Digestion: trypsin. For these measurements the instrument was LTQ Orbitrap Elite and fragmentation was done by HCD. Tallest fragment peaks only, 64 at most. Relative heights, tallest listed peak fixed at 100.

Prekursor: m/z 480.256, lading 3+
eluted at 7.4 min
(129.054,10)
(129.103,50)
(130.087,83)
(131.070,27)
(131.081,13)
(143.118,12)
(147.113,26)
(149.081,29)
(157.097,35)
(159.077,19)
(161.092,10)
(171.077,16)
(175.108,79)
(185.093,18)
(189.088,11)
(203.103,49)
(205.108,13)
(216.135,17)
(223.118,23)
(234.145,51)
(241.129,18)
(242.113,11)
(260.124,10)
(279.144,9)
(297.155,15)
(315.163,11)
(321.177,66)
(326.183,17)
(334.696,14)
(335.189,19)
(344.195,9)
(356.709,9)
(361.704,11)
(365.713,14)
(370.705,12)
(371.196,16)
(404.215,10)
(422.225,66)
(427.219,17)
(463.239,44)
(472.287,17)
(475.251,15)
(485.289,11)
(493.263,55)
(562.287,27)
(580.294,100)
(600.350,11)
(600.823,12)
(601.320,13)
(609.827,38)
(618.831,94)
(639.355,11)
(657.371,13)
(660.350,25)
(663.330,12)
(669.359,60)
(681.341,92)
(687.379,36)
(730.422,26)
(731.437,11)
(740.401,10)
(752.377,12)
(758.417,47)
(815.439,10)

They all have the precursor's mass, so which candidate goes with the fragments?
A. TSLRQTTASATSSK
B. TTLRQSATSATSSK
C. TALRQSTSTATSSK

Candidate B. Series b and y, matched ions: 13 for A, 18 for B and 10 for C.

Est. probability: 99%
Explained peaks: 580.294: y6 | 618.831: y12^2 | 681.341: y7 | 130.087: y1-17 | 175.108: a2 | 321.177: y3 | 422.225: y4 | 669.359: y13^2 | 493.263: y5 | 234.145: y2 | 129.103: y1-18 | 203.103: b2 | 758.417: b7 | 609.827: y12-18^2 | 687.379: b6 | 562.287: y11^2 | 147.113: y1 | 730.422: a7 | 660.350: y13-18^2 | 335.189: b6-18^2 | 159.077: int. SA | 185.093: b2-18 | 216.135: y2-18 | 472.287: b4 | 171.077: int. TS-18 | 371.196: b7-17^2 | 475.251: y5-18 | 131.081: int. SA-28 | 752.377: y8 | 663.330: y7-18 | 370.705: b7-18^2 | 242.113: int. SAT-18 | 189.088: int. TS | 600.350: b5 | 404.215: y4-18 | 260.124: int. SAT | 161.092: y3^2 | 740.401: b7-18 | 344.195: b6^2